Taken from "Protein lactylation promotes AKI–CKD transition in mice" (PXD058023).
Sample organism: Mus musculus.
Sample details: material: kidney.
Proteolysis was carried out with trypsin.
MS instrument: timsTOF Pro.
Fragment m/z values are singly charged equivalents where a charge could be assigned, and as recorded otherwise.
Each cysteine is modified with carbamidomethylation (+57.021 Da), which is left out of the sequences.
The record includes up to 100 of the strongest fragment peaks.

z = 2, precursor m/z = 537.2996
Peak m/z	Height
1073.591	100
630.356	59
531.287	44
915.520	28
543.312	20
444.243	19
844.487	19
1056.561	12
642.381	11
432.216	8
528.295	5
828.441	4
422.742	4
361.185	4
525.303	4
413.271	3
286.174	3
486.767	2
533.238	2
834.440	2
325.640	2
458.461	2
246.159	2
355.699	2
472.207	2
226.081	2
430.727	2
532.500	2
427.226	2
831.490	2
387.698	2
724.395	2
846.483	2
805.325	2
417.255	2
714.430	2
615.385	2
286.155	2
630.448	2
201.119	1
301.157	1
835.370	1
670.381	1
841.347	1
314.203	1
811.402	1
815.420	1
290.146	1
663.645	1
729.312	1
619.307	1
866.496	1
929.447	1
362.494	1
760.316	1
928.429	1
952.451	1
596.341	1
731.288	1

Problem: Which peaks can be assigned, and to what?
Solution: 246.16 (y2), 361.19 (y3), 432.22 (y4), 531.29 (y5), 630.36 (y6), 844.49 (y7), 422.74 (y7(2+)), 915.52 (y8), 444.24 (b4), 543.31 (b5), 642.38 (b6), 828.44 (b8), 525.30 (b5-H2O), 528.30 (p-H2O(2+)), 1073.59 (p), 286.17 (internal AK[+86.0368])

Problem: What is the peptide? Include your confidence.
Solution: SAAK[+86.0368]VVADAR [very likely]

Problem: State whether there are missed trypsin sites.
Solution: There are none.

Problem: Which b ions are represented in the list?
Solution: b4, b5, b6 and b8.

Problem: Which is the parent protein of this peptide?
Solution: Dihydropyrimidinase (Dpys, Q9EQF5), residues 253 to 262.